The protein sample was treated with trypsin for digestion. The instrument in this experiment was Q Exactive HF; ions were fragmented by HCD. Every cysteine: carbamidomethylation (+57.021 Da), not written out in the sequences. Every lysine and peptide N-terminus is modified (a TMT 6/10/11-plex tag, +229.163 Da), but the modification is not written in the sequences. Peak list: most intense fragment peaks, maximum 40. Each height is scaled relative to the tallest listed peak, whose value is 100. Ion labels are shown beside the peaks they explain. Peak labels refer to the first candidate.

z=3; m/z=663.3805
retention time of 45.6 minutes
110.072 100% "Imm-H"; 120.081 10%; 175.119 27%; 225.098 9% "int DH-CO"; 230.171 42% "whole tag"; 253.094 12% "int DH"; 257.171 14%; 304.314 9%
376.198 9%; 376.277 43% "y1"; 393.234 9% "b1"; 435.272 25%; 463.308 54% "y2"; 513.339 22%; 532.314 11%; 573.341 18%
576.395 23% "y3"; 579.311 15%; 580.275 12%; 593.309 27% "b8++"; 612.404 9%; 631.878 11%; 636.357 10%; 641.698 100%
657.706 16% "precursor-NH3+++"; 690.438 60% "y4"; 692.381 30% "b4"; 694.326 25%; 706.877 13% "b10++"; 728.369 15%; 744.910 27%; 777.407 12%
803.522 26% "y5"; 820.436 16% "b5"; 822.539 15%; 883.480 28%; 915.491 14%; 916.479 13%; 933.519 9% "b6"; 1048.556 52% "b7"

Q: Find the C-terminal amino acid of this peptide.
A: Lysine, K.

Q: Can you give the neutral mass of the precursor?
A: By the relation M = (m/z − 1.00728) × 3, M is 1987.120 Da.

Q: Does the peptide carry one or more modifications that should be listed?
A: None to report.

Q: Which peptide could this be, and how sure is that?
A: YIADQLDHLNISK
Confidence: almost certain
Could also be: -

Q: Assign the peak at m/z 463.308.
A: The signal at m/z 463.308 corresponds to y2, namely the last 2 residues (SK), charge 1+.

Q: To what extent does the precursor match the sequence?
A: The error is +2.6 ppm, given a calculated m/z of 663.3788.

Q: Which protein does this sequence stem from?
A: Mitochondrial ribosomal protein 63 (Mrpl57, A0A8I6AJG2), residues 87 to 99.

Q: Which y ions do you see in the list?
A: y1, y2, y3, y4 and y5.